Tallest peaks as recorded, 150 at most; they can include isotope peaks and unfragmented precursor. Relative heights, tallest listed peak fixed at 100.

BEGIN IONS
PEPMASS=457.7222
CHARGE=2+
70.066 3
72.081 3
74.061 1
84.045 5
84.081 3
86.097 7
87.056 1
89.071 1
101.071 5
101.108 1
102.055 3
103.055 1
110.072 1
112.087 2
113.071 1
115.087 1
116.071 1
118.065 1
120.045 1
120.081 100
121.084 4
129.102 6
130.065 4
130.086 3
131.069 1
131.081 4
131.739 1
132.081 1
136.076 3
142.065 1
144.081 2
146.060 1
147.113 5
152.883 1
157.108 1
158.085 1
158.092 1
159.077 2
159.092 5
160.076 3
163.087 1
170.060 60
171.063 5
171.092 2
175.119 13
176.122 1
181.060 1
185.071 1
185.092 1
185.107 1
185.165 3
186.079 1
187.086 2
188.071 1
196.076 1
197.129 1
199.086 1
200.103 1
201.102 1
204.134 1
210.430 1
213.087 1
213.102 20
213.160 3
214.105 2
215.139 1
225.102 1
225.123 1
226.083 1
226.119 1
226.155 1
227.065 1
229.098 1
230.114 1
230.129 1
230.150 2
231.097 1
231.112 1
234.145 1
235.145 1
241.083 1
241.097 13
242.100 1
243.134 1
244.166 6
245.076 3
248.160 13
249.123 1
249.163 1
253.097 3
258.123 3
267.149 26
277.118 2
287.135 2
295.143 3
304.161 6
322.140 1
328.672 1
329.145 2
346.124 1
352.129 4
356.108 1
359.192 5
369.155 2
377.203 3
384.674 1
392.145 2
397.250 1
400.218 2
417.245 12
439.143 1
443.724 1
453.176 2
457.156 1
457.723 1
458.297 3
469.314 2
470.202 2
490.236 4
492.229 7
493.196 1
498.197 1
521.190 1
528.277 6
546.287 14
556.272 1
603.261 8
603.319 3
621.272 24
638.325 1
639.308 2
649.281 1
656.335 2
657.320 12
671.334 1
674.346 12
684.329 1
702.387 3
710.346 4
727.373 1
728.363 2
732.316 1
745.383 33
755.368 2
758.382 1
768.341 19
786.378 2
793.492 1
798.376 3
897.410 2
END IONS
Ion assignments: -
Putative peptide: unknown
Observed mass: 913.430 Da

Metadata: Origin (species): Nitrososphaera viennensis EN76. Membrane fractions were isolated by ultracentrifugation, solubilised with DDM and separated by 3-12% BN-PAGE or 15% SDS-Tricine-PAGE. Gel bands were reduced, alkylated and digested with trypsin, chymotrypsin or GluC, then desalted on C18 StageTips. Analysis by nanoLC-MS/MS on a Q Exactive HF-X with HCD. Conditions of this sample: strain: EN76; material: membrane fraction; medium: freshwater medium with ammonium chloride and pyruvate; setting: continuous bioreactor culture; extract: n-dodecyl-beta-D-maltoside solubilised membrane proteins, gel bands. For digestion, trypsin was used. Note that fragments of known charge are reported as if singly charged.